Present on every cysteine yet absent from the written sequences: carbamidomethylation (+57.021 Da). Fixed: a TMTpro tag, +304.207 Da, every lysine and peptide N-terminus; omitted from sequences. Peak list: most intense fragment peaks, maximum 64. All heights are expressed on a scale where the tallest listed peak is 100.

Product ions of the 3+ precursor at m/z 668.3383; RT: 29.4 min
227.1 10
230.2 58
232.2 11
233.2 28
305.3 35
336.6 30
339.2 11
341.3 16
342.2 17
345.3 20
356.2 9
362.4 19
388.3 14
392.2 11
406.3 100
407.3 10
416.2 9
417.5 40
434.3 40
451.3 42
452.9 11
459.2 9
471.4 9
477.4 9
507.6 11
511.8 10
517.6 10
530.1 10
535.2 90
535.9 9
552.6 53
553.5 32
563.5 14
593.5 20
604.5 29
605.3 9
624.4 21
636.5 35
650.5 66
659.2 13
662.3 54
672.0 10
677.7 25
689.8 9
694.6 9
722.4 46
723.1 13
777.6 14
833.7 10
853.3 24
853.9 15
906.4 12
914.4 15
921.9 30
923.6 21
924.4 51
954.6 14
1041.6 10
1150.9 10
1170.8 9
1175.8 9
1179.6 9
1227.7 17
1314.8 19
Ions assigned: 662.3 [p-18^3]; 552.6 [y2]; 722.4 [b5]; 451.3 [y1]; 417.5 [y5^2]; 853.3 [b6]; 593.5 [b4]; 1314.8 [b11]; 1227.7 [b10]; 954.6 [b7]; 1041.6 [b8]; 833.7 [y5]; 1150.9 [y8]; 1170.8 [b9]
Proposed peptide: SGSGEMTSEGSHTK (high, 99%)
Modified residues: only the fixed ones
Formula: C69[13C]14H137N19[15N]4O31S
Calculated monoisotopic mass: 2001.9923 Da
Error: +0.4 ppm
Share of listed intensity explained: 25%
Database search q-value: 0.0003
Neutral mass: 2001.993 Da
Stretches of unproven order: S1-G4

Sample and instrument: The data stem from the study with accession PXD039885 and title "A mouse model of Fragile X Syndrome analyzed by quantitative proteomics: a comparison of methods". Organism of origin: Mus musculus. Cryopulverized cerebellum lysed by sonication, DTT/CAA, SP3 cleanup and on-bead Trypsin/LysC digestion; TMTpro labeling and high pH reverse phase fractionation; EASY-nLC 1200, 50 cm EASY-Spray column, Orbitrap Eclipse with MS2, SPS-MS3 or RTS-MS3 acquisition. Conditions of this sample: material: cerebellum; tmt mix: wild type and Fmr1 knockout. Enzyme used for proteolysis: trypsin. Which instrument and fragmentation? Orbitrap Eclipse and HCD. Fragment masses are of low resolution, good to about 0.5 m/z.